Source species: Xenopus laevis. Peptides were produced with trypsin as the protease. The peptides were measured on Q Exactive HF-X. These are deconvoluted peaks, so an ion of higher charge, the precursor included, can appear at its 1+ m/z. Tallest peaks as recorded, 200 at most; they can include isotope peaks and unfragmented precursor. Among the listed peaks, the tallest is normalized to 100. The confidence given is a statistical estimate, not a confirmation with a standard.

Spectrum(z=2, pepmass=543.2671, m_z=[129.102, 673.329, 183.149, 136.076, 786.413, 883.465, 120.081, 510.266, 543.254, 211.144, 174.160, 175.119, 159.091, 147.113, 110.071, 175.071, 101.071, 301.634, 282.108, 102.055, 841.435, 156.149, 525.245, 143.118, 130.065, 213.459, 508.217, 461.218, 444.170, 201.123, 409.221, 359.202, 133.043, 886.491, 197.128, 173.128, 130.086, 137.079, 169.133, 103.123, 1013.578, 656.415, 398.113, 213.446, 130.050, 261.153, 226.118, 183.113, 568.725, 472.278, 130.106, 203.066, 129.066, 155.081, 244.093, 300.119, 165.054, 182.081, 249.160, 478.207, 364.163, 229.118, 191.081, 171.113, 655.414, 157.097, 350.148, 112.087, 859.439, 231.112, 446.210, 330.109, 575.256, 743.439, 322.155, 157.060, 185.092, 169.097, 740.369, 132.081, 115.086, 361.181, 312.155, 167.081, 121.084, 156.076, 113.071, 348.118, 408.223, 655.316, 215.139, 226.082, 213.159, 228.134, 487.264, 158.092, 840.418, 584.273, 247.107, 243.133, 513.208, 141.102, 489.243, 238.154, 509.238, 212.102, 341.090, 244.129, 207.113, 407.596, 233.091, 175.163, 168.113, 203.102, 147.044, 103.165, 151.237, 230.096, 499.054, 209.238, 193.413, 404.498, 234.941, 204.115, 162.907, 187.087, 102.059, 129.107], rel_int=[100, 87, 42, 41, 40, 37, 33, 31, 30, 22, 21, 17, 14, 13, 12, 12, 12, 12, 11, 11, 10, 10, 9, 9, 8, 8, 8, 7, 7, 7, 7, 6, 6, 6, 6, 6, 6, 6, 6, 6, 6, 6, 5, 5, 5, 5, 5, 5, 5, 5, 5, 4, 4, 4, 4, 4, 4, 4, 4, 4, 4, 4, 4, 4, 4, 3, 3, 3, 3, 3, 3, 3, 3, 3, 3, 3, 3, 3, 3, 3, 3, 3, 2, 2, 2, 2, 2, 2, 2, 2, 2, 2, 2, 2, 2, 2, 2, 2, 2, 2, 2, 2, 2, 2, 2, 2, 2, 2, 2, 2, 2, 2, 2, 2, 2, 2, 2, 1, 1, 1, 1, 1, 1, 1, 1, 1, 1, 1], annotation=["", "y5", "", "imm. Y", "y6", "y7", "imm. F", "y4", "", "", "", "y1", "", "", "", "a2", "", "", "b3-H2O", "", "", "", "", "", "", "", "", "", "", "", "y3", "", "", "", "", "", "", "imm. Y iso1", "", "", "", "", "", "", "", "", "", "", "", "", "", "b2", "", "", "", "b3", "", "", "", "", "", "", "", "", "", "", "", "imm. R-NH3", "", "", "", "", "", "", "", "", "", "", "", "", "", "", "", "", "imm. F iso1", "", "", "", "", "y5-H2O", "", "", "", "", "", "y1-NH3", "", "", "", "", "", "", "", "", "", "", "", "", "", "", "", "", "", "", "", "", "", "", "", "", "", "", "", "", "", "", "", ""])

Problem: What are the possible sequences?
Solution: DSPLYTSFR
How sure: 0.99

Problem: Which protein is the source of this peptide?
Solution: Uncharacterized protein (XELAEV_18037763mg, A0A974CCQ5), residues 56 to 64.

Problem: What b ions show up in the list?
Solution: b2 and b3.